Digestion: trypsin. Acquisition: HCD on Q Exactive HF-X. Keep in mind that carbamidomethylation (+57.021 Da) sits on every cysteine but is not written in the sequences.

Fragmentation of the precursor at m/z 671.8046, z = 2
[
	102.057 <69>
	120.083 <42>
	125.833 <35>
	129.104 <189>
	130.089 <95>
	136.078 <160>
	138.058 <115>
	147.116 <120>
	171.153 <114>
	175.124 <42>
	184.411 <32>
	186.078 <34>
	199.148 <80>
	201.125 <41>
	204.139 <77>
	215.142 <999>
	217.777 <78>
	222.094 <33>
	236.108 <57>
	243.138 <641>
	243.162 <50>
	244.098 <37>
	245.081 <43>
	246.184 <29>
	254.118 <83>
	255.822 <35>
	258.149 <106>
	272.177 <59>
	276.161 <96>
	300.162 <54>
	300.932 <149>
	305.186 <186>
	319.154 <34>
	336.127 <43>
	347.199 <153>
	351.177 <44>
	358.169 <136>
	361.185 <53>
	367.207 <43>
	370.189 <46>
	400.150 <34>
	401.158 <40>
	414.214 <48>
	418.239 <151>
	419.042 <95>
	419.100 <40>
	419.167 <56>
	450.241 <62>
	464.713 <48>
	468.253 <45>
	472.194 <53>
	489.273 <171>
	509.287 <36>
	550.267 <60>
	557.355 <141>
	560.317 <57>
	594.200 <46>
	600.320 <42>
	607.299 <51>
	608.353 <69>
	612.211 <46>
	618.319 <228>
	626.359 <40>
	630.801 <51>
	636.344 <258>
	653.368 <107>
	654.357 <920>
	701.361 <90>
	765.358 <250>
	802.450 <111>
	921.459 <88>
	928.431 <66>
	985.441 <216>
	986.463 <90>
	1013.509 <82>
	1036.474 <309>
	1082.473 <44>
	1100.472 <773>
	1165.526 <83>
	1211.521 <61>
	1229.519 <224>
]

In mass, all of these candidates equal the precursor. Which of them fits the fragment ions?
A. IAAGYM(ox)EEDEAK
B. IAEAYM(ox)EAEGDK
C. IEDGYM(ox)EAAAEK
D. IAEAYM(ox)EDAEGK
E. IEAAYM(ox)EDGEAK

IEDGYM(ox)EAAAEK, choice C.

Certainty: near certain
Peak annotations:
- Imm-E, 102.06
- y1-H2O+, 129.10
- y1-NH3+, 130.09
- Imm-Y, 136.08
- y1+, 147.12
- a2+, 215.14
- b2+, 243.14
- ED internal, 245.08
- y2-H2O+, 258.15
- y2+, 276.16
- y3+, 347.20
- b3+, 358.17
- y4+, 418.24
- M(ox)EAA internal, 419.17
- y8++, 464.71
- y5+, 489.27
- y6+, 618.32
- y7-CH4SO+, 701.36
- y7+, 765.36
- y8+, 928.43
- y9+, 985.44
- y10-CH4SO+, 1036.47
- y10-H2O+, 1082.47
- y10+, 1100.47
- y11-CH4SO+, 1165.53
- y11-H2O+, 1211.52
- y11+, 1229.52